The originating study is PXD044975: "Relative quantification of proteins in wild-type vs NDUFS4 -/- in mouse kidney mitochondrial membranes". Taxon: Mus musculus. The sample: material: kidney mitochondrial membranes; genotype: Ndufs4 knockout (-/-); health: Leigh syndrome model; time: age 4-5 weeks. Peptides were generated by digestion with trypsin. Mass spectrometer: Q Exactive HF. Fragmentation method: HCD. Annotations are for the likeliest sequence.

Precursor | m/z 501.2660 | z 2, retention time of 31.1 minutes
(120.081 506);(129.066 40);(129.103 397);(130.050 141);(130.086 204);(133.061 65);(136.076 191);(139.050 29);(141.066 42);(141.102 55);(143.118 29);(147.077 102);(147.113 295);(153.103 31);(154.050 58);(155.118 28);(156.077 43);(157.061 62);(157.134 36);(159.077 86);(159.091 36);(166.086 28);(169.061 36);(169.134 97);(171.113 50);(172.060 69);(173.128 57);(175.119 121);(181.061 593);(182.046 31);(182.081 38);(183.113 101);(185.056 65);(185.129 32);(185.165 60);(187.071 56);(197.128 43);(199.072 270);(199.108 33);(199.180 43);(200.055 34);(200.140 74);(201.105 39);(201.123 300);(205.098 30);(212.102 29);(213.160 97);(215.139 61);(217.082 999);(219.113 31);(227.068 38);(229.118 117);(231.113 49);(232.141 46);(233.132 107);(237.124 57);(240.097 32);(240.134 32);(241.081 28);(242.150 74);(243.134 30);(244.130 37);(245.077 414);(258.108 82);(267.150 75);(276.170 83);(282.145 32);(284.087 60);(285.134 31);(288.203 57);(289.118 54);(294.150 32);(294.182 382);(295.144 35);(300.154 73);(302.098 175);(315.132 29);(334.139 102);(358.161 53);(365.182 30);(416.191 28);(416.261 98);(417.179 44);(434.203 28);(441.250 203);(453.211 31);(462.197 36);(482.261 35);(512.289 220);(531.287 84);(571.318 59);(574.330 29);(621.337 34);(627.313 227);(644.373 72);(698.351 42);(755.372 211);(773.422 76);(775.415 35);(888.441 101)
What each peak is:
175.12	y1
232.14	y2
416.26	y4
531.29	y5
644.37	y6
773.42	y7
888.44	y8
229.12	b2
358.16	b3
201.12	a2
Likeliest peptide: IDEIDAIGR [highly likely]
Elemental formula: C42H72N12O16 | Matched intensity: 11% | Cleavages seen: 7 of 8 | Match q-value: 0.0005 | Organism: Mus musculus | Precursor neutral mass: 1000.517 Da | Residues whose order the peaks leave open: A6-I7